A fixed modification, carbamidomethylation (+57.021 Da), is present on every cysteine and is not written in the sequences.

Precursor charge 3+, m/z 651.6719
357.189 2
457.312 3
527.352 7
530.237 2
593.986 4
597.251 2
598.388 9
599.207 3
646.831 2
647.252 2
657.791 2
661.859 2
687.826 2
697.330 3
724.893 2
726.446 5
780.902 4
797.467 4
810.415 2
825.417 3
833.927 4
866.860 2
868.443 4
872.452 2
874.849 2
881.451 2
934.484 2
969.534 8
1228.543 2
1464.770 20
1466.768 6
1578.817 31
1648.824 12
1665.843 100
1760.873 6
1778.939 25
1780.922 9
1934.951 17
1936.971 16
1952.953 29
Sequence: SSLSNGSTHLDGAQAAPVLK (confidence 90%)
Modified residues: none; Molecular formula: C82H137N25O30; Calculated monoisotopic mass: 1951.9963 Da; Precursor error: -1.3 ppm; Share of listed intensity explained: 61%; Taxon: Periconia digitata; Observed mass: 1951.994 Da; Residues the ladder does not order: G6-L10, D11-A13, A16-K20
Peak assignments:
1665.843,y17
1578.817,y16
1778.939,y18
1464.770,y15
1648.824,y17-NH3
598.388,y6
969.534,y10
527.352,y5
726.446,y7
780.902,y16-H2O 2+
881.451,y18-NH3 2+

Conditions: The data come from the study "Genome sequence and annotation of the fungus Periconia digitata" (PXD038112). Organism(s): Periconia digitata. Sample conditions: strain: Y3 (CNCM I-4278); material: mycelium. The peptides come from proteins digested with trypsin. Tandem mass spectra were obtained on timsTOF Pro.